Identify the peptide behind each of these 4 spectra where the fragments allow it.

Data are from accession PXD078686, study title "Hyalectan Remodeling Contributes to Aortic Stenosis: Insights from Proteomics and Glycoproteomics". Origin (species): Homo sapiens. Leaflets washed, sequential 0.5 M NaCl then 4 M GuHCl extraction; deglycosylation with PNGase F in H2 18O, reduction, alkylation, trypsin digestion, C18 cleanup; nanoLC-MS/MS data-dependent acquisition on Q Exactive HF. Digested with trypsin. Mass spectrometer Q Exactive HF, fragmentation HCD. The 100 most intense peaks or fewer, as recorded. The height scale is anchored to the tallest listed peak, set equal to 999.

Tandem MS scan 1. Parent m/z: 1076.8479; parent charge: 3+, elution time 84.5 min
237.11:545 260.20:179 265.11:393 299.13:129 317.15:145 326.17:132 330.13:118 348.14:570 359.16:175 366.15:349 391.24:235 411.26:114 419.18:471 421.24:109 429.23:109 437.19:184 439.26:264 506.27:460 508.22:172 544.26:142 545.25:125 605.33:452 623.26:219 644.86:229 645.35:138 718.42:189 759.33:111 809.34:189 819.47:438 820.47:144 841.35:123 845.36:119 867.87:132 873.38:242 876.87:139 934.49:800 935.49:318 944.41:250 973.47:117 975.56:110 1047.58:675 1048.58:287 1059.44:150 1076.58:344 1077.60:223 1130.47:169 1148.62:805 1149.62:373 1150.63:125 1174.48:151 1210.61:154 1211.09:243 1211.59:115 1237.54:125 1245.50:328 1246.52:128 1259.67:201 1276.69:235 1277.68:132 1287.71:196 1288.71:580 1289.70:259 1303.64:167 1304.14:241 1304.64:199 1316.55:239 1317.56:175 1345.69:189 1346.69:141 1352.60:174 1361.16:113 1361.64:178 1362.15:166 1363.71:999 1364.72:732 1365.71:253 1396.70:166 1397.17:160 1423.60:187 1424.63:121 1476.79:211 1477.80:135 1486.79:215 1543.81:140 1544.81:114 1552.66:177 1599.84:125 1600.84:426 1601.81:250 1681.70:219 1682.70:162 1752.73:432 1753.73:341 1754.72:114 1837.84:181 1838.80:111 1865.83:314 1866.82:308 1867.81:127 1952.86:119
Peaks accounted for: 260.20: y2+ +IK; 391.24: y3+ +M; 506.27: y4+ +D; 605.33: y5+ +V; 718.42: y6+ +I; 819.47: y7+ +T; 934.49: y8+ +D; 1047.58: y9+ +I; 1148.62: y10+ +T; 1276.69: y11+ +Q; 1363.71: y12+ +S; 1476.79: y13+ +I; 1210.61: y22++; 1303.64: y23++ +W; 1361.16: y24++ +D; 1259.67: y11-NH3+; 1345.69: y12-H2O+; 845.36: b8-H2O+; 299.13: int SQT-H2O; 317.15: int SQT; 330.13: int AEE; 359.16: int TAAD; 429.23: int DTIV; 820.47: y7+ isotope; 935.49: y8+ isotope; 1048.58: y9+ isotope; 1149.62: y10+ isotope; 1150.63: y10+ 2nd isotope; 1277.68: y11+ isotope; 1304.14: y23++ isotope; 1304.64: y23++ 2nd isotope; 1346.69: y12-H2O+ isotope; 1364.72: y12+ isotope; 1477.80: y13+ isotope
Matches:
1. NFTAADWGQSRDAEEAISQTIDTIVDMIK picked at isotope +3 | leaning
2. N[Deamidated]FTAADWGQSRDAEEAISQTIDTIVDMIK picked at isotope +2 | doubtful
Either deamidation, or the instrument picked a heavier isotope.

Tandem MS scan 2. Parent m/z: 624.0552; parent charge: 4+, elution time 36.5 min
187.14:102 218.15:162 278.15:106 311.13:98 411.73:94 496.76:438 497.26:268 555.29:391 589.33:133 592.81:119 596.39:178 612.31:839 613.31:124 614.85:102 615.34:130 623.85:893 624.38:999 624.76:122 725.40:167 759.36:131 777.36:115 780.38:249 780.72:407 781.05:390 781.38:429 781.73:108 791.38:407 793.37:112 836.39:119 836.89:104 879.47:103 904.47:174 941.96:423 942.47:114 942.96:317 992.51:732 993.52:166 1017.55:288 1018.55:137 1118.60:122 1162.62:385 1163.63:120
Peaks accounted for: 555.29: y5+; 278.15: y5++; 612.31: y6+ +G; 725.40: y7+ +I; 411.73: y8++ +P; 879.47: y9+ +G; 992.51: y10+ +P[Oxidation]; 496.76: y10++; 780.38: y25+++; 836.39: b19++; 497.26: y10++ isotope; 613.31: y6+ isotope; 780.72: y25+++ isotope; 781.05: y25+++ 2nd isotope; 781.38: y25+++ 3rd isotope; 836.89: b19++ isotope; 993.52: y10+ isotope
Matches:
1. GPVGPSGPP[Oxidation]GKDGTSGHP[Oxidation]GPIGP[Oxidation]P[Oxidation]GPR | doubtful

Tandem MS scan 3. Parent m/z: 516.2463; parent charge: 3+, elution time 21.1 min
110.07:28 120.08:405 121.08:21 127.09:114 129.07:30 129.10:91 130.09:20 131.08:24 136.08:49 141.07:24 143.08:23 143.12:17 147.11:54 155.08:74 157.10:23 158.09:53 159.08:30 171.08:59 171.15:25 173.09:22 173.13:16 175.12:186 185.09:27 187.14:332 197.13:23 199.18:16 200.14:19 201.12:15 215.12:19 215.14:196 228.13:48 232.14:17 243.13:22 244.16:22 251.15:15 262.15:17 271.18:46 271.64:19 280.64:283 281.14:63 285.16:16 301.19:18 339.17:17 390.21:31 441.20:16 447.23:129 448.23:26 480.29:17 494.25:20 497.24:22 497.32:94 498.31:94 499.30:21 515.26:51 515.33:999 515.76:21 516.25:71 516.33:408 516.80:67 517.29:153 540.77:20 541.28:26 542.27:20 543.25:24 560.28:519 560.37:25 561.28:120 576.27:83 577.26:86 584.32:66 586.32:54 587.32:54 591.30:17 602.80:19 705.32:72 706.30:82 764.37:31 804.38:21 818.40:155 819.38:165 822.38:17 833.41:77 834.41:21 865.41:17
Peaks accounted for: 175.12: y1+ +R; 232.14: y2+ +G; 390.21: y4+ +SA; 447.23: y5+ +G; 560.28: y6+ +P[Oxidation]; 280.64: y6++; 764.37: y8+ +GF; 865.41: y9+ +T; 497.24: y11++ +GA; 159.08: b2+ +GT; 158.09: y1-NH3+; 215.12: y2-NH3+; 542.27: y6-H2O+; 543.25: y6-NH3+; 271.64: y6-H2O++; 141.07: b2-H2O+; 822.38: b10-H2O+; 131.08: a2+; 516.25: p+++; 127.09: int GP-CO; 129.07: int GA; 143.08: int P[Oxidation]G-CO; 155.08: int GP; 171.08: int P[Oxidation]G; 173.09: int AT; 339.17: int PP[Oxidation]GA; 120.08: Imm-F; 121.08: Imm-F isotope; 281.14: y6++ isotope; 448.23: y5+ isotope; 561.28: y6+ isotope
Matches:
1. GTQGPP[Oxidation]GATGFP[Oxidation]GSAGR | leaning

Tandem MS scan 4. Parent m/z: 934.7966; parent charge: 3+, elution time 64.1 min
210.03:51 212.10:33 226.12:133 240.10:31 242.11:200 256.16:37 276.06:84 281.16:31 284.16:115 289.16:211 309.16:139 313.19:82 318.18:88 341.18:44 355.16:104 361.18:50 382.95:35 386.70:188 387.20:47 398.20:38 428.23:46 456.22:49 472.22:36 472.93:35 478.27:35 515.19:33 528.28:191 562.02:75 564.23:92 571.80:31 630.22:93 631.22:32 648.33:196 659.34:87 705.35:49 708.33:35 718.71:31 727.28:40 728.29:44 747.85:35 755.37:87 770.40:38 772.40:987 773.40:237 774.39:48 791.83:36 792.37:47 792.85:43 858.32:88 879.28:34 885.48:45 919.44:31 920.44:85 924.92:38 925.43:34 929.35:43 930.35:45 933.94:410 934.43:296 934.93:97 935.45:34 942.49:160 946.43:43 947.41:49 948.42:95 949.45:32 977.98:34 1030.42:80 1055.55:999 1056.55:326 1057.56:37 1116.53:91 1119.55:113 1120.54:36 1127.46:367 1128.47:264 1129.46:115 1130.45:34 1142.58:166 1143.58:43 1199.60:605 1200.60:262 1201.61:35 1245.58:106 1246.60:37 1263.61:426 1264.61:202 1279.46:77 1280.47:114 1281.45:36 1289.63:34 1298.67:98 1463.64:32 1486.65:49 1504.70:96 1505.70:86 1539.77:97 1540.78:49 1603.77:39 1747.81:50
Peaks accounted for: 361.18: y3+ +GER; 659.34: y6+ +GLQ; 772.40: y7+ +P[Oxidation]; 386.70: y7++; 885.48: y8+ +L; 942.49: y9+ +G; 1055.55: y10+ +P[Oxidation]; 528.28: y10++; 1142.58: y11+ +S; 571.80: y11++; 1199.60: y12+ +G; 1298.67: y13+ +V; 1539.77: y16+ +P[Oxidation]GA; 770.40: y16++; 1116.53: b13+; 1263.61: b14+ +F; 1504.70: b17+ +P[Oxidation]GA; 1603.77: b18+ +V; 1747.81: b20+ +GS; 472.22: y4-NH3+; 755.37: y7-NH3+; 705.35: y15-NH3++; 920.44: y19-NH3++; 240.10: b3-H2O+; 564.23: b7-H2O+; 774.39: b9-H2O+; 1245.58: b14-H2O+; 242.11: int P[Oxidation]GA; 284.16: int P[Oxidation]GL; 341.18: int P[Oxidation]GAV; 355.16: int SP[Oxidation]GP; 398.20: int P[Oxidation]GAVG; 478.27: int PP[Oxidation]GPI; 387.20: y7++ isotope; 773.40: y7+ isotope; 1056.55: y10+ isotope; 1057.56: y10+ 2nd isotope; 1143.58: y11+ isotope; 1200.60: y12+ isotope; 1201.61: y12+ 2nd isotope; 1246.60: b14-H2O+ isotope; 1264.61: b14+ isotope; 1505.70: b17+ isotope; 1540.78: y16+ isotope
Matches:
1. GSP[Oxidation]GPP[Oxidation]GPIGPP[Oxidation]GFP[Oxidation]GAVGSP[Oxidation]GLP[Oxidation]GLQGER | doubtful